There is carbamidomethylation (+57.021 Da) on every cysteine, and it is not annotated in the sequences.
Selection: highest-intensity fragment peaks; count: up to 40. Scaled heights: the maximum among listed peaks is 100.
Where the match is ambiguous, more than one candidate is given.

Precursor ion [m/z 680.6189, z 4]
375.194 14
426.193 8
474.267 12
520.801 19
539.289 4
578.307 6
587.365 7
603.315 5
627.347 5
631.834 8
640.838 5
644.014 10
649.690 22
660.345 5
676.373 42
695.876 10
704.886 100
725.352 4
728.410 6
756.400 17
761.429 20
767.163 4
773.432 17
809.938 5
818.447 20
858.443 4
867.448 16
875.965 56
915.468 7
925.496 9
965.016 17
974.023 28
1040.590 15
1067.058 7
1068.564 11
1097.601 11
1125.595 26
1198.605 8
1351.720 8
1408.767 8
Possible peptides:
1. IFNVLGEPVDNLGPVDTRTTSPIHK (prob. 0.99)
Mods: none
Precursor error: +4.6 ppm
Bonds covered: 12 of 24
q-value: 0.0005
Protein: ATP synthase subunit beta, chloroplastic (atpB, P19366)
Protein positions: 110-134
Neutral mass: 2718.446 Da
Order not shown by the fragments: I1-V4, G6-E7, P14-V15, T17-H24
Fragment annotation: y13^2 704.886, y16^2 875.965, y12^2 676.373, y18^2 974.023, y18^3 649.690, y14^2 761.429, y15^2 818.447, y9^2 520.801, y18-H2O^2 965.016, b7 773.432, b7-NH3 756.400, y16-NH3^2 867.448, y9 1040.590, b4 474.267, y13-H2O^2 695.876, y17^2 925.496, b11 1198.605, y13 1408.767, y12 1351.720, y20^2 1067.058, b5 587.365, y10^2 578.307, b6-NH3 627.347, y15-NH3^2 809.938, internal-PVDNL 539.289, b24^3 858.443

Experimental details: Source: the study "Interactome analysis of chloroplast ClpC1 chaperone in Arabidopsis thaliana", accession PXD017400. Source species: Arabidopsis thaliana. Conditions of this sample: material: rosette leaf, StrepTactin affinity eluate. Protease used: trypsin. The data come from Q Exactive.